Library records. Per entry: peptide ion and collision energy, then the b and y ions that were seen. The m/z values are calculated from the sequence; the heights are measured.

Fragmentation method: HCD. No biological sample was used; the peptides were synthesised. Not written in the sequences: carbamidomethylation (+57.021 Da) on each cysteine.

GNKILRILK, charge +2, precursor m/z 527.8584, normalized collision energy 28
147.11; 43% = y1,
172.07; 9% = b2,
260.20; 15% = y2,
300.17; 13% = b3,
341.72; 9% = b6++,
373.28; 5% = y3,
378.28; 2% = y6++,
398.26; 12% = b7++,
413.25; 31% = b4,
442.33; 37% = y7++,
454.81; 27% = b8++,
499.35; 11% = y8++,
526.33; 5% = b5,
529.38; 18% = y4,
642.47; 79% = y5,
682.44; 12% = b6,
755.55; 100% = y6,
795.52; 20% = b7,
883.65; 18% = y7,
908.60; 41% = b8

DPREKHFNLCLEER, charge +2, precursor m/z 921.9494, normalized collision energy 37
175.12; 22% = y1,
304.16; 14% = y2,
706.32; 3% = y5,
815.91; 4% = y12++,
819.40; 5% = y6,
864.44; 100% = y13++,
933.45; 3% = y7,
1080.51; 7% = y8,
1217.57; 6% = y9

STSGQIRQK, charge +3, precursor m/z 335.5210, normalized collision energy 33
147.11; 31% = y1,
189.09; 33% = b2,
272.68; 4% = y4++,
275.17; 5% = y2,
336.71; 7% = y5++,
365.22; 47% = y6++,
408.74; 37% = y7++,
431.27; 63% = y3,
544.36; 100% = y4,
672.42; 38% = y5,
729.44; 61% = y6,
816.47; 14% = y7

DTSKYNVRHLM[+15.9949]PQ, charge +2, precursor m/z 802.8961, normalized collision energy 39
147.08; 35% = y1,
217.08; 8% = b2,
244.13; 100% = y2,
391.16; 5% = y3,
432.21; 1% = b4,
482.75; 2% = b8++,
551.28; 6% = b9++,
595.27; 6% = b5,
607.82; 6% = b10++,
641.31; 1% = y5,
681.34; 2% = b11++,
709.32; 2% = b6,
797.41; 3% = y6,
808.38; 3% = b7,
896.48; 2% = y7,
964.48; 9% = b8,
1010.52; 4% = y8,
1101.54; 7% = b9,
1173.58; 3% = y9,
1214.63; 4% = b10

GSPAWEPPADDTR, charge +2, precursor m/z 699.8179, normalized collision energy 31
145.06; 1% = b2,
175.12; 2% = y1,
242.11; 4% = b3,
276.17; 21% = y2,
313.15; 9% = b4,
337.66; 1% = y6++,
386.19; 11% = y7++,
391.19; 5% = y3,
499.23; 5% = b5,
506.22; 1% = y4,
543.75; 1% = y9++,
577.26; 1% = y5,
627.79; 4% = y11++,
628.27; 7% = b6,
674.31; 8% = y6,
771.36; 100% = y7,
900.41; 20% = y8,
1086.49; 15% = y9,
1157.52; 4% = y10,
1254.57; 1% = y11

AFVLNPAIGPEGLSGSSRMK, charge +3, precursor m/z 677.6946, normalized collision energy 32
147.11; 12% = y1,
219.11; 64% = b2,
318.18; 33% = b3,
431.27; 3% = b4,
545.31; 3% = b5,
574.79; 8% = y11++,
603.30; 27% = y12++,
642.36; 2% = b6,
659.84; 18% = y13++,
665.34; 7% = y6,
695.36; 4% = y14++,
743.89; 100% = y15++,
752.37; 20% = y7,
800.91; 27% = y16++,
857.45; 21% = y17++,
906.99; 10% = y18++,
922.48; 8% = y9,
1148.57; 18% = y11,
1205.59; 41% = y12,
1318.68; 5% = y13

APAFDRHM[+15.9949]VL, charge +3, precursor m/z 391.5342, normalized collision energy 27
132.10; 38% = y1,
169.10; 54% = b2,
231.17; 17% = y2,
240.13; 4% = b3,
336.19; 6% = y5++,
378.21; 10% = y3,
393.70; 4% = y6++,
398.20; 14% = b7++,
467.23; 26% = y7++,
502.75; 100% = y8++,
515.26; 4% = y4,
551.28; 68% = y9++,
671.37; 9% = y5,
786.39; 19% = y6,
795.39; 4% = b7,
933.46; 24% = y7,
1004.50; 21% = y8

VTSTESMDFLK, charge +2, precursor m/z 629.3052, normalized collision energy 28
147.11; 7% = y1,
201.12; 32% = b2,
260.20; 4% = y2,
288.16; 1% = b3,
389.20; 1% = b4,
407.27; 8% = y3,
485.73; 2% = y8++,
522.29; 7% = y4,
529.25; 2% = y9++,
579.77; 2% = y10++,
653.33; 7% = y5,
740.36; 30% = y6,
869.41; 25% = y7,
970.46; 27% = y8,
1057.49; 100% = y9,
1158.53; 27% = y10

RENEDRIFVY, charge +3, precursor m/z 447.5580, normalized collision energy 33
182.08; 66% = y1,
281.15; 3% = y2,
400.19; 2% = b3,
400.69; 65% = b6++,
457.23; 32% = b7++,
529.24; 6% = b4,
530.76; 100% = b8++,
580.30; 19% = b9++,
644.26; 8% = b5,
1060.52; 4% = b8

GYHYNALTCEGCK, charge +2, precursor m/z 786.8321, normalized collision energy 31
147.11; 12% = y1,
307.14; 16% = y2,
358.15; 100% = b3,
364.16; 28% = y3,
493.21; 24% = y4,
521.21; 13% = b4,
653.24; 15% = y5,
676.79; 79% = y11++,
706.29; 14% = b6,
819.38; 11% = b7,
867.37; 24% = y7,
938.41; 29% = y8,
1052.45; 58% = y9,
1215.51; 64% = y10

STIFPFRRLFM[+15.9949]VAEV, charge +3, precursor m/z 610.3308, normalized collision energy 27
118.09; 21% = y1,
189.09; 11% = b2,
247.13; 4% = y2,
302.17; 2% = b3,
449.24; 1% = b4,
633.36; 1% = b10++,
642.35; 1% = y10++,
690.88; 9% = y11++,
706.88; 10% = b11++,
756.41; 24% = b12++,
764.41; 21% = y12++,
791.93; 54% = b13++,
820.95; 37% = y13++,
856.45; 100% = b14++,
871.48; 1% = y14++

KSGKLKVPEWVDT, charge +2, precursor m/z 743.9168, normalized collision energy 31
120.07; 5% = y1,
216.13; 7% = b2,
235.09; 16% = y2,
273.16; 5% = b3,
334.16; 5% = y3,
401.25; 17% = b4,
419.78; 1% = b8++,
514.33; 17% = b5,
520.24; 8% = y4,
577.34; 62% = b10++,
626.87; 100% = b11++,
636.35; 1% = y11++,
642.43; 20% = b6,
679.87; 6% = y12++,
684.39; 83% = b12++,
741.50; 73% = b7,
746.34; 42% = y6,
838.55; 2% = b8,
845.40; 9% = y7,
967.59; 16% = b9,
973.50; 5% = y8,
1086.58; 6% = y9,
1153.67; 16% = b10,
1214.68; 1% = y10,
1252.74; 7% = b11,
1271.70; 4% = y11,
1358.73; 6% = y12

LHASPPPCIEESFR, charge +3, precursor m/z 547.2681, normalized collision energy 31
175.12; 35% = y1,
251.15; 19% = b2,
253.64; 21% = b5++,
302.17; 91% = b6++,
322.19; 11% = y2,
350.69; 16% = b7++,
390.70; 3% = y6++,
409.22; 60% = y3,
430.71; 12% = b8++,
506.27; 91% = b5,
538.26; 66% = y4,
567.77; 10% = y9++,
603.32; 23% = b6,
616.29; 11% = y10++,
667.30; 100% = y5,
700.38; 10% = b7,
780.39; 68% = y6,
860.41; 25% = b8,
940.42; 25% = y7,
1037.47; 31% = y8